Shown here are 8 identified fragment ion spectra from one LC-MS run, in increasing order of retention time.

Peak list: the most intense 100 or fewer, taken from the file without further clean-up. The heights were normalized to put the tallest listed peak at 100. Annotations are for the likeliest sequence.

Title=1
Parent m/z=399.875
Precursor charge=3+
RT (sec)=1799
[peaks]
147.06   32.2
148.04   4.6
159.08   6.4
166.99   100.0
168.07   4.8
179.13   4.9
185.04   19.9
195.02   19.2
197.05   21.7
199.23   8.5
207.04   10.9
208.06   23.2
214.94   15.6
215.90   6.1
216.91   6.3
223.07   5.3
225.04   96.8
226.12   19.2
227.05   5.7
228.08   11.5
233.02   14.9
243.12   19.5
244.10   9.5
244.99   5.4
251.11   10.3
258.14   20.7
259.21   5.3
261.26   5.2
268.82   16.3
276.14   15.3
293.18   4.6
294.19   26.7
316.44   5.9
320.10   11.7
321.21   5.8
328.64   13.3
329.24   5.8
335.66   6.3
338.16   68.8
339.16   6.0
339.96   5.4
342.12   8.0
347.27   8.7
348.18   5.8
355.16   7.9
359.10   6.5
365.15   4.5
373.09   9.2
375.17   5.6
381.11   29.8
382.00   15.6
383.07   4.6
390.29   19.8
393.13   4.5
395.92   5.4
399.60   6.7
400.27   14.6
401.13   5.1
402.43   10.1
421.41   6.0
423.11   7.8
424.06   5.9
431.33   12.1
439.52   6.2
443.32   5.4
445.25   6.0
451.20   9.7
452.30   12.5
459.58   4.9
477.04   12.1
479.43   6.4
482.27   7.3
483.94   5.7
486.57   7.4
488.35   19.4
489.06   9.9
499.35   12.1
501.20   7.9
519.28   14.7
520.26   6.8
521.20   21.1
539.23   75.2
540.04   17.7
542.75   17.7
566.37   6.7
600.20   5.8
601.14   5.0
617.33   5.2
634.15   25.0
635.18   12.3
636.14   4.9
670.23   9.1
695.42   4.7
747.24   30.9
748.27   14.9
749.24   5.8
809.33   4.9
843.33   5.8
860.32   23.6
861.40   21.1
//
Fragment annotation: {"147.06": "y1 +K", "276.14": "y2 +E", "519.28": "y4 +EN", "634.15": "y5 +D", "747.24": "y6 +L", "860.32": "y7 +I", "499.35": "y8(2+) +H", "542.75": "y9(2+) +S", "338.16": "b3 +ISH", "451.20": "b4 +I", "373.09": "y3-NH3", "501.20": "y4-H2O", "320.10": "b3-H2O", "520.26": "y4 iso1", "635.18": "y5 iso1", "748.27": "y6 iso1"}
Sequences that fit: {"ISHILDENEK": "99%"}
Explained intensity: 23%
Bond coverage: 8 of 9
Protein: DUF948 domain-containing protein (HMPREF0389_01181, D6GSU4)
Location: 34-43

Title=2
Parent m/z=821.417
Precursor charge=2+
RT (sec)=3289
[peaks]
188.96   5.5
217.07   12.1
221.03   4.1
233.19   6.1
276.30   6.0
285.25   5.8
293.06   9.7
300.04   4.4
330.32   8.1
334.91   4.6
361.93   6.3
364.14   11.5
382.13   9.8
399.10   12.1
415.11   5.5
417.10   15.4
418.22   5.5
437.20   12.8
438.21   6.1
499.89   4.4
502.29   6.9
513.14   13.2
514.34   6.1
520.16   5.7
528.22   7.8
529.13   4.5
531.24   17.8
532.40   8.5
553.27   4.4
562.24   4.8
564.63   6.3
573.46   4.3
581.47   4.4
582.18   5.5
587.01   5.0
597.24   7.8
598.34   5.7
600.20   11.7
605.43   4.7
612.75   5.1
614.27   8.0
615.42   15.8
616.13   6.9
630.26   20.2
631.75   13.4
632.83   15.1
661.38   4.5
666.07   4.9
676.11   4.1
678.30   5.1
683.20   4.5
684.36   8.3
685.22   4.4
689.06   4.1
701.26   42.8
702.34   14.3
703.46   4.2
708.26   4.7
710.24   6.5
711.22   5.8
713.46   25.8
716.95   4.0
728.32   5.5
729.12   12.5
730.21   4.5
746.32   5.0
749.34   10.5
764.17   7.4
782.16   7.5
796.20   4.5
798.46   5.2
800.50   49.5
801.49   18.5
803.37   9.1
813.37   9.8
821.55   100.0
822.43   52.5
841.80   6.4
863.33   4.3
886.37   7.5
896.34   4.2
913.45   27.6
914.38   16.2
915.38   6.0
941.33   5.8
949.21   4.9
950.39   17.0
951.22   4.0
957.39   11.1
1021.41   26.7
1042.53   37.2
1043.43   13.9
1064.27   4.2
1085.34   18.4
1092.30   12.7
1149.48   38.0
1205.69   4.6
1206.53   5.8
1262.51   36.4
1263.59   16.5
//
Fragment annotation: {"417.10": "y3 +NRK", "531.24": "y4 +N", "630.26": "y5 +V", "701.26": "y6 +A", "800.50": "y7 +V", "913.45": "y8 +I", "1042.53": "y9 +E", "1205.69": "y10 +Y", "1262.51": "y11 +G", "631.75": "y11(2+)", "713.46": "y12(2+) +Y", "217.07": "b2 +DT", "437.20": "b4 +YG", "600.20": "b5 +Y", "729.12": "b6 +E", "941.33": "b8 +IV", "513.14": "y4-H2O", "582.18": "b5-H2O", "188.96": "a2", "418.22": "y3 iso1", "514.34": "y4-H2O iso1", "532.40": "y4 iso1", "702.34": "y6 iso1", "730.21": "b6 iso1", "801.49": "y7 iso1", "914.38": "y8 iso1", "1043.43": "y9 iso1", "1263.59": "y11 iso1"}
Sequences that fit: {"DTYGYEIVAVNNRK": "99%"}
Explained intensity: 41%
Bond coverage: 10 of 13
Protein: Glyceraldehyde-3-phosphate dehydrogenase (gap, D6GSK9)
Location: 26-39

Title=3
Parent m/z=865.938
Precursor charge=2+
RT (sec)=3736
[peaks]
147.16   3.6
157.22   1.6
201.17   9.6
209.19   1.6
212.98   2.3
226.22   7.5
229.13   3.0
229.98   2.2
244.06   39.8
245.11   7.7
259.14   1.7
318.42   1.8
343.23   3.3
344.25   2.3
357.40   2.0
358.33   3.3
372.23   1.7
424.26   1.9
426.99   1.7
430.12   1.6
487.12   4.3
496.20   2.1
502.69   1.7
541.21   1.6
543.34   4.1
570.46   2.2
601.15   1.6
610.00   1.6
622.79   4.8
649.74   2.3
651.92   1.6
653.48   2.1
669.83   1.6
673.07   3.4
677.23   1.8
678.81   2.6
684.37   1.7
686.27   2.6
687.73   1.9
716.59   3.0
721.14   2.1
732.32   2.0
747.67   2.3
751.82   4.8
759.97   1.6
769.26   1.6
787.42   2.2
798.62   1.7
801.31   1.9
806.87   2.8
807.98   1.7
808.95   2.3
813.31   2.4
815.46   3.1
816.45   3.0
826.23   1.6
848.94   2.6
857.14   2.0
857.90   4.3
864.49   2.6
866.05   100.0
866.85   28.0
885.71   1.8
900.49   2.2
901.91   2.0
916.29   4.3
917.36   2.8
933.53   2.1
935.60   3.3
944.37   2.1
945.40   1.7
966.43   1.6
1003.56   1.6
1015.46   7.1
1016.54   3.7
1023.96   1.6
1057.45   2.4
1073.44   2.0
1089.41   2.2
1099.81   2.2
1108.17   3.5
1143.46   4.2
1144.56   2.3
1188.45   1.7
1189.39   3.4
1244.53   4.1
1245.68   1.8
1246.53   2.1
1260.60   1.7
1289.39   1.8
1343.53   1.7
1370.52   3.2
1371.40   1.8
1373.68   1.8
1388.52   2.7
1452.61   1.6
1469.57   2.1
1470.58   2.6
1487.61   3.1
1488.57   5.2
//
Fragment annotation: {"147.16": "y1 +K", "244.06": "y2 +P", "343.23": "y3 +V", "430.12": "y4 +S", "543.34": "y5 +L", "916.29": "y8 +EED", "1015.46": "y9 +V", "1143.46": "y10 +K", "1244.53": "y11 +T", "622.79": "y11(2+)", "1373.68": "y12 +E", "751.82": "y13(2+) +E", "229.13": "b2 +DL", "358.33": "b3 +E", "487.12": "b4 +E", "815.46": "b7 +TKV", "944.37": "b8 +E", "1073.44": "b9 +E", "1188.45": "b10 +D", "1388.52": "b12 +LS", "1487.61": "b13 +V", "226.22": "y2-H2O", "769.26": "y7-H2O", "1370.52": "b12-H2O", "1469.57": "b13-H2O", "1470.58": "b13-NH3", "201.17": "a2", "857.90": "precursor-NH3(2+)", "917.36": "y8 iso1", "1016.54": "y9 iso1", "1144.56": "y10 iso1", "1245.68": "y11 iso1", "1371.40": "b12-H2O iso1"}
Sequences that fit: {"DLEETKVEEDLSVPK": "99%"}
Explained intensity: 36%
Bond coverage: 13 of 14
Protein: RNA polymerase sigma factor SigA (sigA, D6GS17)
Location: 81-95

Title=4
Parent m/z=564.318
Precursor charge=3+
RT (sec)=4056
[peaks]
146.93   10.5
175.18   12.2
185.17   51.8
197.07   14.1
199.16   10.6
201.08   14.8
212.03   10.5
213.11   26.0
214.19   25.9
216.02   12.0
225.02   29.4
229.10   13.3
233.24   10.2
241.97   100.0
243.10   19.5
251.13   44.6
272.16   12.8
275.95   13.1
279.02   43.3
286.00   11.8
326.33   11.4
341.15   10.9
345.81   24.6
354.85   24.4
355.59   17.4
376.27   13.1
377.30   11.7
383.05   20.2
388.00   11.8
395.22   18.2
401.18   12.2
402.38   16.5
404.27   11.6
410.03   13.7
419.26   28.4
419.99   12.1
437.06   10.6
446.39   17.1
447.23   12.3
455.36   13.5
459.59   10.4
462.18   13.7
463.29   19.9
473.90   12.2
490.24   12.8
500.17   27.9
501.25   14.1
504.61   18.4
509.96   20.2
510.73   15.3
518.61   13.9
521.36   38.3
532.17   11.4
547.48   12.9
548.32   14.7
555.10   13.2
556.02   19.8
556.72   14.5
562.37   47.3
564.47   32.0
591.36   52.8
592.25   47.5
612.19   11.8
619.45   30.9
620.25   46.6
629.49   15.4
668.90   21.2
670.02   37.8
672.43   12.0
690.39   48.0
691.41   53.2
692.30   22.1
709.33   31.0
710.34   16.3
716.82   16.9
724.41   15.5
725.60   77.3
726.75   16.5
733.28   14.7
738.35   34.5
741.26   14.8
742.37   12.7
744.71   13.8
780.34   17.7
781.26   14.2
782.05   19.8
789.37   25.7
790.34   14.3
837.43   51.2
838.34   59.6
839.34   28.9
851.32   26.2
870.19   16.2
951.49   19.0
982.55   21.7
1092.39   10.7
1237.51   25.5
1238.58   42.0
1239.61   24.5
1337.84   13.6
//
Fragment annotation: {"146.93": "y1 +K", "376.27": "y3 +TK", "490.24": "y4 +N", "591.36": "y5 +T", "690.39": "y6 +V", "345.81": "y6(2+)", "837.43": "y7 +F", "1237.51": "y11", "619.45": "y11(2+)", "668.90": "y12(2+) +V", "725.60": "y13(2+) +I", "789.37": "y14(2+) +Q", "241.97": "b2 +IQ", "741.26": "b7", "709.33": "b13(2+)"}
Sequences that fit: {"IQIVGDDLFVTNTKK": "99%"}
Explained intensity: 24%
Bond coverage: 12 of 14
Protein: Enolase (eno, D6GSK6)
Location: 308-322

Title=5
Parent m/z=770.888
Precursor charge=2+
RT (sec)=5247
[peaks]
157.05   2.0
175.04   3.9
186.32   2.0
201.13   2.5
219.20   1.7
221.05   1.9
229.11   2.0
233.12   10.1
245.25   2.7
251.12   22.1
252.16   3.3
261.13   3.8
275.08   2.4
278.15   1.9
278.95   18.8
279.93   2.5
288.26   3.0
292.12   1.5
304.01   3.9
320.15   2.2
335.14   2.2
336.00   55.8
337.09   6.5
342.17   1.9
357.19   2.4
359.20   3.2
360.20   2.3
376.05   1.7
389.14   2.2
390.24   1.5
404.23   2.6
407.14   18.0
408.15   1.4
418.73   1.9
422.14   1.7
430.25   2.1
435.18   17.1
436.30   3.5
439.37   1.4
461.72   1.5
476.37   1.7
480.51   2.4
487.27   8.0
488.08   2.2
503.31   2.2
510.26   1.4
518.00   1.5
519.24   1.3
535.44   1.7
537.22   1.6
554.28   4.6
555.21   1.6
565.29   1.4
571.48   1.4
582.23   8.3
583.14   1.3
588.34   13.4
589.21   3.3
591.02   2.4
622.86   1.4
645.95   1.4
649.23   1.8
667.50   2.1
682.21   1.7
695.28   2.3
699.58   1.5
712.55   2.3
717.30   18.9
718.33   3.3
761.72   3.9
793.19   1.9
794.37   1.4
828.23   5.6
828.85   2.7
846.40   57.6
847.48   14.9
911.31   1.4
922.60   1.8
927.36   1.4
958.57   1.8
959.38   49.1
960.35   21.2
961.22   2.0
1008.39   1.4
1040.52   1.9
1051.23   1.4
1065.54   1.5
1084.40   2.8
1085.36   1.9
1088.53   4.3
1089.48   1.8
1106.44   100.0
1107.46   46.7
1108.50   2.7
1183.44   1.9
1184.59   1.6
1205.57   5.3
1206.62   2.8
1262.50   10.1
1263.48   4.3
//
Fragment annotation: {"175.04": "y1 +R", "288.26": "y2 +L", "359.20": "y3 +A", "430.25": "y4 +A", "487.27": "y5 +G", "588.34": "y6 +T", "717.30": "y7 +E", "846.40": "y8 +E", "959.38": "y9 +I", "1106.44": "y10 +F", "1205.57": "y11 +V", "1262.50": "y12 +G", "278.95": "b2 +DY", "336.00": "b3 +G", "435.18": "b4 +V", "582.23": "b5 +F", "695.28": "b6 +I", "828.23": "y8-H2O", "1088.53": "y10-H2O", "261.13": "b2-H2O", "251.12": "a2", "407.14": "a4", "554.28": "a5", "436.30": "b4 iso1", "488.08": "y5 iso1", "583.14": "b5 iso1", "589.21": "y6 iso1", "718.33": "y7 iso1", "847.48": "y8 iso1", "960.35": "y9 iso1", "1107.46": "y10 iso1", "1206.62": "y11 iso1", "1263.48": "y12 iso1"}
Sequences that fit: {"DYGVFIEETGAALR": "99%"}
Explained intensity: 79%
Bond coverage: 12 of 13
Protein: Antioxidant, AhpC/TSA family (HMPREF0389_00768, D6GPZ4)
Location: 114-127

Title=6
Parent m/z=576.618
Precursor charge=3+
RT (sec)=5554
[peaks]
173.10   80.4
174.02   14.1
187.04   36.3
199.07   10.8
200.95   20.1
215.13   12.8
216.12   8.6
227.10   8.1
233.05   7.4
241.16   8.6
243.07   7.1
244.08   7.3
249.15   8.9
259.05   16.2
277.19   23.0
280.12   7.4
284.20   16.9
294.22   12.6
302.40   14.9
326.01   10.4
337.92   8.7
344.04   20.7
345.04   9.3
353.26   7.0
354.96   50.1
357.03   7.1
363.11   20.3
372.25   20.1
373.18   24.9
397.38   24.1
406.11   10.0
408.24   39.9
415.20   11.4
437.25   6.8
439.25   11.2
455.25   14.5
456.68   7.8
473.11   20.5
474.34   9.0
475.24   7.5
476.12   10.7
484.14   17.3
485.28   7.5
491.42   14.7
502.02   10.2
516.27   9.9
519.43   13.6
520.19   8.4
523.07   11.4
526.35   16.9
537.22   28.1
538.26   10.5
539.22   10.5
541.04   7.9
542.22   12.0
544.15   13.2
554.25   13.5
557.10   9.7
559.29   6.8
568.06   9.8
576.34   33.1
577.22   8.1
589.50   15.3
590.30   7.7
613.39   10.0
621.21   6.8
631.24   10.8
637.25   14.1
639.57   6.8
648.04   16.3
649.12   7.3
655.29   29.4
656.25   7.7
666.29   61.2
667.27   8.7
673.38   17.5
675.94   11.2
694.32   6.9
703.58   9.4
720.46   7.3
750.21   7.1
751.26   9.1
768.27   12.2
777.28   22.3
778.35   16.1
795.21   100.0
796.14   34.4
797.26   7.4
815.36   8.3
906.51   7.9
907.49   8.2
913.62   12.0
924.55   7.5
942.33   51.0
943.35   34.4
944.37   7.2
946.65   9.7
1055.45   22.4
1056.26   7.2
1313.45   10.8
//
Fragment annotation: {"294.22": "y2 +FK", "408.24": "y3 +N", "537.22": "y4 +E", "666.29": "y5 +E", "795.21": "y6 +E", "942.33": "y7 +F", "1055.45": "y8 +L", "1313.45": "y10 +EE", "200.95": "b2 +TV", "415.20": "b4 +TI", "544.15": "b5 +E", "673.38": "b6 +E", "277.19": "y2-NH3", "777.28": "y6-H2O", "284.20": "b3-H2O", "655.29": "b6-H2O", "173.10": "a2", "538.26": "y4 iso1", "656.25": "b6-H2O iso1", "667.27": "y5 iso1", "796.14": "y6 iso1", "943.35": "y7 iso1", "1056.26": "y8 iso1"}
Sequences that fit: {"TVTIEELFEEENFK": "99%"}
Explained intensity: 42%
Bond coverage: 10 of 13
Protein: Glutamate synthase (NADPH), homotetrameric (gltA, D6GR40)
Location: 216-229

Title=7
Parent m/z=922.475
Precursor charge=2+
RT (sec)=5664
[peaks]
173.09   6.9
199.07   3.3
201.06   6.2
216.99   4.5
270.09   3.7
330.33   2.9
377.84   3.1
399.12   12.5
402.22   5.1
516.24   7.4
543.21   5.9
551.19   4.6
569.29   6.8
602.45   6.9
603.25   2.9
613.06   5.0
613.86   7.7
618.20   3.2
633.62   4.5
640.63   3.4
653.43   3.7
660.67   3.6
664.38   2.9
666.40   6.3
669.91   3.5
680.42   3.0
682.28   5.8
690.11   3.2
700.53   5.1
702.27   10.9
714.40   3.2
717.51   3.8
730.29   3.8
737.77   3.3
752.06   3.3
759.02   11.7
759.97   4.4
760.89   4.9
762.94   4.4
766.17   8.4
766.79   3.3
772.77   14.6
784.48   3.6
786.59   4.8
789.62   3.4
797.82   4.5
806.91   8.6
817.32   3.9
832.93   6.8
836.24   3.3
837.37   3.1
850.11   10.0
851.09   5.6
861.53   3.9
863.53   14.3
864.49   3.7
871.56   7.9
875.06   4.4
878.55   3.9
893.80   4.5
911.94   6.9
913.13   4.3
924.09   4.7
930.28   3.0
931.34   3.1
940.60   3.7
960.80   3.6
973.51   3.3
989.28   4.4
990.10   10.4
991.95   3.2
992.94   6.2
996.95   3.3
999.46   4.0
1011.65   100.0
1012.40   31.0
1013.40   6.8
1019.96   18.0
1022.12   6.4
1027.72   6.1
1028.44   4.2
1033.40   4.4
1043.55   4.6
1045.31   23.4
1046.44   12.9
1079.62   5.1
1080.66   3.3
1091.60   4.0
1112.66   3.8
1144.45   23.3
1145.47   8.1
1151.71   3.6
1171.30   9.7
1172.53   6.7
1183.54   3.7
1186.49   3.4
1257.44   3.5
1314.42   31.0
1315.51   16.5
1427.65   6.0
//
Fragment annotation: {"402.22": "y4", "516.24": "y5 +N", "702.27": "y6 +W", "817.32": "y7 +D", "930.28": "y8 +I", "1045.31": "y9 +D", "1144.45": "y10 +V", "1314.42": "y12 +GL", "1427.65": "y13 +L", "201.06": "b2 +SL", "1028.44": "y9-NH3", "270.09": "b3-H2O", "399.12": "b4-H2O", "569.29": "b6-H2O", "682.28": "b7-H2O", "173.09": "a2", "1046.44": "y9 iso1", "1145.47": "y10 iso1", "1315.51": "y12 iso1"}
Sequences that fit: {"SLSELGLVDIDWNGPTK": "99%"}
Explained intensity: 27%
Bond coverage: 10 of 16
Protein: Copper amine oxidase-like N-terminal domain-containing protein (HMPREF0389_01489, D6GTQ0)
Location: 68-84

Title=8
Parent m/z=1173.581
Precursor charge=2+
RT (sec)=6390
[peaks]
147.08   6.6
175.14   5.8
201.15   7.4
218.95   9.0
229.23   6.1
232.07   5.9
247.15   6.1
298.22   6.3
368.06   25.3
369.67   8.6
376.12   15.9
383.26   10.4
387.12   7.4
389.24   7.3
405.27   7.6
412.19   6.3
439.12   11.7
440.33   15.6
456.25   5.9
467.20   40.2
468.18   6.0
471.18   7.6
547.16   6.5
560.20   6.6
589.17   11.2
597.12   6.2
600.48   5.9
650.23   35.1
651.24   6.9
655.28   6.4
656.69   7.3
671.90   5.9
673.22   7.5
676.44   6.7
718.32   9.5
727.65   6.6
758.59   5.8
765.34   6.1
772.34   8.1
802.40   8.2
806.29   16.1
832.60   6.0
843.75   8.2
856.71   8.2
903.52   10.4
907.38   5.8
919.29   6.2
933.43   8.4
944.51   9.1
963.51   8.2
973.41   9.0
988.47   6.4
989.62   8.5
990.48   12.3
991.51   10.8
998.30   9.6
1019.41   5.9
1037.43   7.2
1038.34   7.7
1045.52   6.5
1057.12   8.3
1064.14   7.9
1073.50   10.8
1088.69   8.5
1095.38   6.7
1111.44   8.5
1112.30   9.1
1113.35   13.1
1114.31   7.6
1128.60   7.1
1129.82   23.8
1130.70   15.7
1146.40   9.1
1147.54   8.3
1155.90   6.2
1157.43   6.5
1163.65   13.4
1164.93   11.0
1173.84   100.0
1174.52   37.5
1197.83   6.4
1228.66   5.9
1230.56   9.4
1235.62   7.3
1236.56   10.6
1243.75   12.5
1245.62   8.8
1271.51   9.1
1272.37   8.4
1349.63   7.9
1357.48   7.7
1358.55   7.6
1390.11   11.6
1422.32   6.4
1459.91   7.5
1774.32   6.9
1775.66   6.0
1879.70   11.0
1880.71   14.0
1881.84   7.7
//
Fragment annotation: {"147.08": "y1 +K", "389.24": "y3 +IE", "589.17": "y5 +EA", "718.32": "y6 +E", "989.62": "y9 +GTI", "1088.69": "y10 +V", "1235.62": "y11 +F", "1879.70": "y17", "990.48": "y18(2+) +V", "368.06": "b3 +HDD", "467.20": "b4 +V", "998.30": "b9", "1111.44": "b10 +L", "1357.48": "b12 +FV", "439.12": "a4", "468.18": "b4 iso1", "1358.55": "b12 iso1", "1880.71": "y17 iso1"}
Sequences that fit: {"HDDVPESAFLFVGTIEEAIEK": "99%"}
Explained intensity: 20%
Bond coverage: 10 of 20
Protein: ATP synthase subunit beta (atpD, D6GTR0)
Location: 440-460

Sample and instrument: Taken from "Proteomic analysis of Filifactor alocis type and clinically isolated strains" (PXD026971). The sample was obtained from Filifactor alocis. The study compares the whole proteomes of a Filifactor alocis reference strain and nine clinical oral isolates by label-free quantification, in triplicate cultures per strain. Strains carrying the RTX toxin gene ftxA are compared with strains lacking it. Conditions of this sample: material: cells; medium: fastidious anaerobe agar; time: 3 days; extract: tryptic digest (PreOmics iST). The proteins underwent trypsin digestion. Tandem mass spectra were obtained on Orbitrap Fusion by means of HCD fragmentation. MS2 resolution: low (0.5 m/z tolerance).